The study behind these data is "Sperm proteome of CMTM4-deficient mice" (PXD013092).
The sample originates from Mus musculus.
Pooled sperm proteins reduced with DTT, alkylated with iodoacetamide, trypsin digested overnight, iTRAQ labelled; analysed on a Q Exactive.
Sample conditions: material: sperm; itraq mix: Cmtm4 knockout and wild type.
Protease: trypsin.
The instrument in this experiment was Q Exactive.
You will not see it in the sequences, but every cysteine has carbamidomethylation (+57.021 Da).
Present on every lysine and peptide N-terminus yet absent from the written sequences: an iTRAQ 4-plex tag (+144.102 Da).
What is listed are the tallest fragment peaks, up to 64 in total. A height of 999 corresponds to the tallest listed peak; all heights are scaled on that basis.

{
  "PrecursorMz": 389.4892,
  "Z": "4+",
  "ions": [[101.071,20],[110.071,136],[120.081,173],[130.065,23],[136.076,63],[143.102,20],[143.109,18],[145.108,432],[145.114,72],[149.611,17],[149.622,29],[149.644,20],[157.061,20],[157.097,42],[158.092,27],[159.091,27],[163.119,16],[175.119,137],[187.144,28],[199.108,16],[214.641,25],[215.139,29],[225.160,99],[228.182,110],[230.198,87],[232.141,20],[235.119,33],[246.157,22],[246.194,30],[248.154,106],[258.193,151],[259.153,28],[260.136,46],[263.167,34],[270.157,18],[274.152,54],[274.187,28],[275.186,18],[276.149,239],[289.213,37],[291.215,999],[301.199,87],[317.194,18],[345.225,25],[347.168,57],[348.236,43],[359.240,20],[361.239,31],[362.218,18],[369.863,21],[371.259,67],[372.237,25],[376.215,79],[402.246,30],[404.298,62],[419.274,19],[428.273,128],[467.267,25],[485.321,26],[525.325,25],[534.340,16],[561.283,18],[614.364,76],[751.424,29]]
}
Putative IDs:
- VQIEHISSLIK | strong
Mods: only the fixed ones
Elemental formula: C65[13C]6H123N17[15N]2O19
Precursor mass error: -6.9 ppm
Matched intensity: 43%
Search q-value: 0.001
Species: Mus musculus
Observed mass: 1553.928 Da
Peak identities:
291.215 → y(1)
145.108 → intact tag
110.071 → imm. H
376.215 → b(5)^2+
614.364 → b(4)
404.298 → y(2)
751.424 → b(5)
274.187 → y(1)-NH3
485.321 → b(3)
467.267 → b(7)-H2O^2+
372.237 → b(2)
101.071 → imm. Q